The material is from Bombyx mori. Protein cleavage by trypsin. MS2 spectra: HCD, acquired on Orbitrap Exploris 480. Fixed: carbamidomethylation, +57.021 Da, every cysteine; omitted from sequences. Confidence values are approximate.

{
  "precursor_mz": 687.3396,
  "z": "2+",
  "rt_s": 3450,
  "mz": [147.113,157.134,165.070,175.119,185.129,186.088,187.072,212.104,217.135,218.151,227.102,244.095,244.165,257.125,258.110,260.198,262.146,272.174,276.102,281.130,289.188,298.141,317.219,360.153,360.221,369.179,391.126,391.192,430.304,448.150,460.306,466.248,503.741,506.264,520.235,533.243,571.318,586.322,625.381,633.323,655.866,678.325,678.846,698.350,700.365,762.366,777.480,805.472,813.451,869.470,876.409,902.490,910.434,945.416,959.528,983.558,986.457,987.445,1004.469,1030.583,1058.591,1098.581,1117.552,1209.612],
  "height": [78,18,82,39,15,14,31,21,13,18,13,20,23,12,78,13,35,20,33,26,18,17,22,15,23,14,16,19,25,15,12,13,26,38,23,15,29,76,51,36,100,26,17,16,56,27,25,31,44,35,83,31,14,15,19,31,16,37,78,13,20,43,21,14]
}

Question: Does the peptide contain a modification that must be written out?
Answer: Yes. The peptide carries the following: oxidation on M1.

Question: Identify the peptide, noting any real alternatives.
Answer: M[+15.9949]QDGLINPEAAAK, probability 99%

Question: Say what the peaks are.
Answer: 147.11 (y1+), 212.10 (b2-CH4SO+), 218.15 (y2+), 276.10 (b2+), 289.19 (y3+), 298.14 (int(PEA)), 360.22 (y4+), 369.18 (int(PEAA)), 391.13 (b3+), 448.15 (b4+), 586.32 (y6+), 700.37 (y7+), 813.45 (y8+), 983.56 (y10+), 1098.58 (y11+), 1209.61 (y12-NH3+)